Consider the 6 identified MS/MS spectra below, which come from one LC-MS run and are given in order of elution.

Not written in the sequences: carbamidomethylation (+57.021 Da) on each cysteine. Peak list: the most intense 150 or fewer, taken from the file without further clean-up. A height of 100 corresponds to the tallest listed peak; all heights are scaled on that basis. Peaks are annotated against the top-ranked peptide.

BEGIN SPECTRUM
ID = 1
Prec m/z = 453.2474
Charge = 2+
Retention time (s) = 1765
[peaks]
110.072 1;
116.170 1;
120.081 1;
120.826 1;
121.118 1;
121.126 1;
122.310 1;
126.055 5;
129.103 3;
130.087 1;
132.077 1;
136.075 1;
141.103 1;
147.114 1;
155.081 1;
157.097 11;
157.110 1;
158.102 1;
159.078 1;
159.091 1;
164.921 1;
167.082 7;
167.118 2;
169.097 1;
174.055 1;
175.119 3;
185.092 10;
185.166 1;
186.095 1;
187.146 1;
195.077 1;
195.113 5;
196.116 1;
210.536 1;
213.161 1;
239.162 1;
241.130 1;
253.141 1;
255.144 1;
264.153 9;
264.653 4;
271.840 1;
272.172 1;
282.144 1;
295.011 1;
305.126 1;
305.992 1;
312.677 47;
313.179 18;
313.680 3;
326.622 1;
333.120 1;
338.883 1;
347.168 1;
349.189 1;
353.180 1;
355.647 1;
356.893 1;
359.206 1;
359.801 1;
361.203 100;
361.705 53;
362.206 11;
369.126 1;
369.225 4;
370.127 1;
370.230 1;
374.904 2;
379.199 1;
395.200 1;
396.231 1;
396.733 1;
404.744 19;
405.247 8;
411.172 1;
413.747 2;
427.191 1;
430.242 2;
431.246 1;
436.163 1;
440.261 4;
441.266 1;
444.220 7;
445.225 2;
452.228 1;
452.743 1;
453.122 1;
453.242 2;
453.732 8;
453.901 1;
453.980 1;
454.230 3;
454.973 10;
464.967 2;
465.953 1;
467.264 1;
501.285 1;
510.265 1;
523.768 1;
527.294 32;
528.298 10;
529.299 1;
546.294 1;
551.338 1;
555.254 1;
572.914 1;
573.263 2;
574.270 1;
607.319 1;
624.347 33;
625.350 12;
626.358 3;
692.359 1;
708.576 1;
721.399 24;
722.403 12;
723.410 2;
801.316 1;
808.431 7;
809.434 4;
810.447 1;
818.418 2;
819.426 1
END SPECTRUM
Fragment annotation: 361.203 = y_7++, 361.705 = y_7++ M+1, 312.677 = y_6++, 624.347 = y_6+, 527.294 = y_5+, 721.399 = y_7+, 313.179 = y_6++ M+1, 722.403 = y_7+ M+1, 625.350 = y_6+ M+1, 362.206 = y_7++ M+2, 157.097 = a_2+, 185.092 = b_2+, 528.298 = y_5+ M+1, 264.153 = y_5++, 167.082 = b_2-H2O+, 808.431 = y_8+, 195.113 = internal-PP, 809.434 = y_8+ M+1, 264.653 = y_5++ M+1, 175.119 = y_1+, 313.680 = y_6++ M+2, 626.358 = y_6+ M+2, 430.242 = y_4+, 167.118 = internal-PP-CO, 723.410 = y_7+ M+2, 359.206 = y_3+, 282.144 = b_3+, 186.095 = b_2+ M+1, 169.097 = internal-PA, 529.299 = y_5+ M+2, 158.102 = a_2+ M+1, 255.144 = y_2-NH3+, 607.319 = y_6-NH3+, 272.172 = y_2+, 379.199 = b_4+, 431.246 = y_4+ M+1, 157.110 = y_1-H2O+, 353.180 = internal-PPAS, 196.116 = internal-PP M+1, 510.265 = y_5-NH3+, 141.103 = internal-PA-CO, 159.078 = internal-AS
Candidates: {"PSPPPASPR": 0.99}
Mods: none | Share of listed intensity explained: 79% | Cleavages seen: 8 of 8 | From protein: Serine protease HTRA2, mitochondrial (HTRA2, O43464) | Protein positions: 136-144 | Precursor neutral mass: 904.480 Da

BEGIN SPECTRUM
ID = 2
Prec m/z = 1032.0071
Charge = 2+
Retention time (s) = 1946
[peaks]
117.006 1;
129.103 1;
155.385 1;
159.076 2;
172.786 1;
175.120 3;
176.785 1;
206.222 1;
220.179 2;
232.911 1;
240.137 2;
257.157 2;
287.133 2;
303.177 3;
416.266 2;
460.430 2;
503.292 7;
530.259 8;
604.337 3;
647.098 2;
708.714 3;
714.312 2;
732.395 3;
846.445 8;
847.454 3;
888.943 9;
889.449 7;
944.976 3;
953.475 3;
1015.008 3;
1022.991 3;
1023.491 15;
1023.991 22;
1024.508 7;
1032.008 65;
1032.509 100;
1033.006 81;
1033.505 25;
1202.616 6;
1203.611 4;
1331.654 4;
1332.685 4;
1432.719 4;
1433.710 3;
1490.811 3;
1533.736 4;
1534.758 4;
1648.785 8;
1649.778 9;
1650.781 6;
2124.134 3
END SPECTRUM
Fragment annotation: 1032.509 = parent++ M+1, 1033.006 = parent++ M+2, 1032.008 = parent++, 1033.505 = parent++ M+3, 1023.991 = parent-NH3++ M+1, 1023.491 = parent-NH3++, 1649.778 = y_14+ M+1, 888.943 = y_15++, 846.445 = y_7+, 1648.785 = y_14+, 530.259 = b_5+, 889.449 = y_15++ M+1, 503.292 = y_4+, 1202.616 = y_10+, 1650.781 = y_14+ M+2, 1533.736 = y_13+, 1432.719 = y_12+, 1331.654 = y_11+, 1203.611 = y_10+ M+1, 303.177 = y_2+, 175.120 = y_1+, 847.454 = y_7+ M+1, 604.337 = y_5+, 1022.991 = parent-H2O++, 732.395 = y_6+, 287.133 = b_3+, 416.266 = y_3+, 159.076 = b_2+
Candidates: {"SAQKDTTENELNQTSLQR": 0.99}
Mods: none | Share of listed intensity explained: 88% | Cleavages seen: 14 of 17 | From protein: Baculoviral IAP repeat-containing protein 8 (BIRC8, Q96P09) | Protein positions: 155-172 | Precursor neutral mass: 2062.000 Da

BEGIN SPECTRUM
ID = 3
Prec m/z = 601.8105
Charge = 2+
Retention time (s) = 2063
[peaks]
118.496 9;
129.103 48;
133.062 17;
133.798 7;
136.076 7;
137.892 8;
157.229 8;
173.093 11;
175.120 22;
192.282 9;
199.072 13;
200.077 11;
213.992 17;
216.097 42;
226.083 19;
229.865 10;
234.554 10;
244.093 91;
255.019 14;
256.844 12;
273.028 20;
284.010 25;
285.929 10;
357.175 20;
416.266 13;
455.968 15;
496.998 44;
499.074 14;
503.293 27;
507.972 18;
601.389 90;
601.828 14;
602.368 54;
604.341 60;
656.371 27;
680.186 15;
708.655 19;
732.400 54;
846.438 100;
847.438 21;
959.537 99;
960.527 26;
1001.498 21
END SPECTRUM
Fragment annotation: 846.438 = y_7+, 959.537 = y_8+, 244.093 = b_2+, 604.341 = y_5+, 732.400 = y_6+, 216.097 = a_2+, 503.293 = y_4+, 175.120 = y_1+, 847.438 = y_7+ M+1, 357.175 = b_3+, 226.083 = b_2-H2O+, 416.266 = y_3+
Candidates: {"NELNQTSLQR": 0.99}
Mods: none | Share of listed intensity explained: 48% | Cleavages seen: 7 of 9 | From protein: Baculoviral IAP repeat-containing protein 8 (BIRC8, Q96P09) | Protein positions: 163-172 | Precursor neutral mass: 1201.606 Da

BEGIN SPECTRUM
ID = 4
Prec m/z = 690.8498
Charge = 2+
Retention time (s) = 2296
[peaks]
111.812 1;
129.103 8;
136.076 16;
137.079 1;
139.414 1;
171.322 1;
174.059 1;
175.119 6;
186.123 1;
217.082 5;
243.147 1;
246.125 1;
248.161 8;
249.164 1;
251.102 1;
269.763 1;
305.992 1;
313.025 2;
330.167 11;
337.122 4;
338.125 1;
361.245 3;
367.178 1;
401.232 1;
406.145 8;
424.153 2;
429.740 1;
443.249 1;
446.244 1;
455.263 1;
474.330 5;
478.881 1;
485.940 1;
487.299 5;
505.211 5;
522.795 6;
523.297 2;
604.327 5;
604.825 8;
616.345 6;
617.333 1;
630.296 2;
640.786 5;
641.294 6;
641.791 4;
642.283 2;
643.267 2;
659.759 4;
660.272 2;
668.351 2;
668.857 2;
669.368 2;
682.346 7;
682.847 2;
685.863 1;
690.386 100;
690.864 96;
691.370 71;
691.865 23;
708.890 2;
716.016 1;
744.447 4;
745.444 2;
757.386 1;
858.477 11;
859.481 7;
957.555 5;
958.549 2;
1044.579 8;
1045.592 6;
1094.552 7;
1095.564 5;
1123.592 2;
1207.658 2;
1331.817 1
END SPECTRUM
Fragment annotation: 136.076 = Y immonium, 858.477 = y_7+, 1044.579 = y_9+, 406.145 = b_3-H2O+, 859.481 = y_7+ M+1, 682.346 = parent-NH3++, 522.795 = y_9++, 175.119 = y_1+, 616.345 = y_5+, 1045.592 = y_9+ M+1, 604.327 = y_10++, 487.299 = y_4+, 957.555 = y_8+, 505.211 = b_4-H2O+, 337.122 = b_2+, 744.447 = y_6+, 424.153 = b_3+, 523.297 = y_9++ M+1, 682.847 = parent-NH3++ M+1, 1207.658 = y_10+, 745.444 = y_6+ M+1, 251.102 = internal-YS, 429.740 = y_7++, 243.147 = internal-NK, 174.059 = b_1+, 338.125 = b_2+ M+1, 137.079 = Y immonium M+1
Candidates: {"[+42.0106]-MYSVNKEQLAR": 0.99}
Mods: acetylation on the N-terminus | Share of listed intensity explained: 23% | Cleavages seen: 8 of 10 | From protein: Baculoviral IAP repeat-containing protein 8 (BIRC8, Q96P09) | Protein positions: 15-25 | Precursor neutral mass: 1379.685 Da

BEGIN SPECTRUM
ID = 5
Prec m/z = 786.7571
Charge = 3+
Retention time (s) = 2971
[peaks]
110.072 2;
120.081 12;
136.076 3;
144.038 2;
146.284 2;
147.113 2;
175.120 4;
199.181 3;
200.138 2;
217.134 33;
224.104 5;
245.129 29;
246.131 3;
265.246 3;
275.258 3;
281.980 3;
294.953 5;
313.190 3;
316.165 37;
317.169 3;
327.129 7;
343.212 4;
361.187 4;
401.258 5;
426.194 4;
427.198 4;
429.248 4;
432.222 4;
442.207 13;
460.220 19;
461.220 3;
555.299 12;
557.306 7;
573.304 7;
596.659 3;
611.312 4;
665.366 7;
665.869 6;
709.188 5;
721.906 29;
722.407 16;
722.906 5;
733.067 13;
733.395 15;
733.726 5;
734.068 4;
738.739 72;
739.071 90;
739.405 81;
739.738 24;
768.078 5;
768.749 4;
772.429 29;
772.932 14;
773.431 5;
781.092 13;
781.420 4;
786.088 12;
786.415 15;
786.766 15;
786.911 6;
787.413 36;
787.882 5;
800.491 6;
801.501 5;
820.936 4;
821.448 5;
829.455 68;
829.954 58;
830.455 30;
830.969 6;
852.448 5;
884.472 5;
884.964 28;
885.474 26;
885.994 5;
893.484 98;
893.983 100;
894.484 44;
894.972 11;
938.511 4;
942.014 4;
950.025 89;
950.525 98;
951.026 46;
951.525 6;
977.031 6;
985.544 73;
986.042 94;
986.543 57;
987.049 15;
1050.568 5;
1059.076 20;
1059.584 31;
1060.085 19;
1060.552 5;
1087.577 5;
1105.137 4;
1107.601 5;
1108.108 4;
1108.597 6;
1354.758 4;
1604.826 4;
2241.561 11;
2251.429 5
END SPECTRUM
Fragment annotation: 893.983 = y_17++ M+1, 950.525 = y_18++ M+1, 893.484 = y_17++, 986.042 = y_19++ M+1, 739.071 = y_21+++ M+1, 950.025 = y_18++, 739.405 = y_21+++ M+2, 985.544 = y_19++, 738.739 = y_21+++, 829.455 = y_16++, 829.954 = y_16++ M+1, 986.543 = y_19++ M+2, 951.026 = y_18++ M+2, 894.484 = y_17++ M+2, 316.165 = internal-PFA, 217.134 = internal-PF-CO, 1059.584 = y_20++ M+1, 830.455 = y_16++ M+2, 772.429 = y_15++, 245.129 = internal-PF, 721.906 = y_14++, 884.964 = y_17-NH3++, 739.738 = y_21+++ M+3, 1059.076 = y_20++, 1060.085 = y_20++ M+2, 460.220 = b_5+, 722.407 = y_14++ M+1, 987.049 = y_19++ M+3, 772.932 = y_15++ M+1, 442.207 = b_5-H2O+, 555.299 = b_6-H2O+, 120.081 = F immonium, 573.304 = b_6+, 557.306 = internal-PFALQ, 665.366 = y_13++, 665.869 = y_13++ M+1, 951.525 = y_18++ M+3, 977.031 = y_19-NH3++, 1107.601 = y_21++, 722.906 = y_14++ M+2, 1050.568 = y_20-NH3++, 884.472 = y_17-H2O++, 773.431 = y_15++ M+2, 224.104 = b_3-H2O+, 429.248 = internal-PFAL, 1108.108 = y_21++ M+1, 432.222 = a_5+, 820.936 = y_16-NH3++, 343.212 = y_3+, 175.120 = y_1+, 317.169 = internal-PFA M+1, 313.190 = internal-ALQ, 461.220 = b_5+ M+1, 246.131 = internal-PF M+1
Candidates: {"GSPFALQNTITSGIVSSAQRPAR": 0.99}
Mods: none | Share of listed intensity explained: 82% | Cleavages seen: 11 of 22 | From protein: Serine protease HTRA2, mitochondrial (HTRA2, O43464) | Protein positions: 261-283 | Precursor neutral mass: 2357.249 Da

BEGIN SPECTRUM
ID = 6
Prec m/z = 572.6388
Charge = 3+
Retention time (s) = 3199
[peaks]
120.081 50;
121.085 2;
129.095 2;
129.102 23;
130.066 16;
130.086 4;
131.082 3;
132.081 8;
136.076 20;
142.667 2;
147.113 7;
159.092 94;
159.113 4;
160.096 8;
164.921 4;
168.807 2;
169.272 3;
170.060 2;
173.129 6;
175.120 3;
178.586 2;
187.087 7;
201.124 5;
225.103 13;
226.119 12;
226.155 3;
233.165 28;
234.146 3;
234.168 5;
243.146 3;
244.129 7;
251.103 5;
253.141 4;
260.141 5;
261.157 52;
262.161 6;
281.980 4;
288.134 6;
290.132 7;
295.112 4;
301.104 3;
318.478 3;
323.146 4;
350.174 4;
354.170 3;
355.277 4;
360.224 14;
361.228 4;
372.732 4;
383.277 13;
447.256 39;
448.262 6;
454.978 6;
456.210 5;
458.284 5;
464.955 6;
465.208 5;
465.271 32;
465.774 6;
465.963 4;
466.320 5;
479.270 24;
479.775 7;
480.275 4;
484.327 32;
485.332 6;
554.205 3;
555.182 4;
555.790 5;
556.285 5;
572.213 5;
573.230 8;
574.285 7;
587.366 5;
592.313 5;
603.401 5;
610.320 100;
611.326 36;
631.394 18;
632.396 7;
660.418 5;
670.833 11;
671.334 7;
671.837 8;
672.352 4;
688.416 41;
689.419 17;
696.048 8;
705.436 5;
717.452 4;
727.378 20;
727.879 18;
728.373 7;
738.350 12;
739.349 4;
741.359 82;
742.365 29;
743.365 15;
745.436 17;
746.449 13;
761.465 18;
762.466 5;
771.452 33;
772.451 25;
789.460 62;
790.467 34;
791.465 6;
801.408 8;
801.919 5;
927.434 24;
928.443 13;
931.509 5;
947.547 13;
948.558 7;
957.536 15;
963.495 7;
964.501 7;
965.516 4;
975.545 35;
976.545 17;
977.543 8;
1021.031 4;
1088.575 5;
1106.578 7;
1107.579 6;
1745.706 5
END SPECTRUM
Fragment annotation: 610.320 = y_5+, 159.092 = W immonium, 741.359 = y_6+, 789.460 = b_7+, 261.157 = y_2+, 120.081 = F immonium, 688.416 = b_6+, 447.256 = y_4+, 611.326 = y_5+ M+1, 975.545 = b_8+, 790.467 = b_7+ M+1, 771.452 = b_7-H2O+, 484.327 = b_4+, 742.365 = y_6+ M+1, 772.451 = b_7-H2O+ M+1, 927.434 = y_7+, 479.270 = b_8-H2O++, 129.102 = y_1-H2O+, 136.076 = Y immonium, 631.394 = b_5+, 761.465 = a_7+, 689.419 = b_6+ M+1, 976.545 = b_8+ M+1, 957.536 = b_8-H2O+, 743.365 = y_6+ M+2, 360.224 = y_3+, 947.547 = a_8+, 383.277 = b_3+, 928.443 = y_7+ M+1, 977.543 = b_8+ M+2, 160.096 = W immonium M+1, 632.396 = b_5+ M+1, 1106.578 = b_9+, 479.775 = b_8-H2O++ M+1, 147.113 = y_1+, 948.558 = a_8+ M+1, 244.129 = y_2-NH3+, 262.161 = y_2+ M+1, 1107.579 = b_9+ M+1, 448.262 = y_4+ M+1, 485.332 = b_4+ M+1, 288.134 = internal-TW, 791.465 = b_7+ M+2, 1088.575 = b_9-H2O+, 603.401 = a_5+, 660.418 = a_6+, 466.320 = b_4-H2O+, 260.141 = internal-TW-CO, 251.103 = internal-YS, 762.466 = a_7+ M+1, 592.313 = y_5-H2O+, 480.275 = b_8-H2O++ M+2, 361.228 = y_3+ M+1, 355.277 = a_3+, 130.086 = y_1-NH3+, 295.112 = internal-MY, 350.174 = internal-YSV, 131.082 = y_2++, 243.146 = y_2-H2O+, 121.085 = F immonium M+1
Candidates: {"RLITFGTWMYSVNK": 0.99}
Mods: none | Share of listed intensity explained: 72% | Cleavages seen: 11 of 13 | From protein: Baculoviral IAP repeat-containing protein 8 (BIRC8, Q96P09) | Protein positions: 7-20 | Precursor neutral mass: 1714.895 Da

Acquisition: This one is from Homo sapiens. The peptide ions were fragmented by HCD.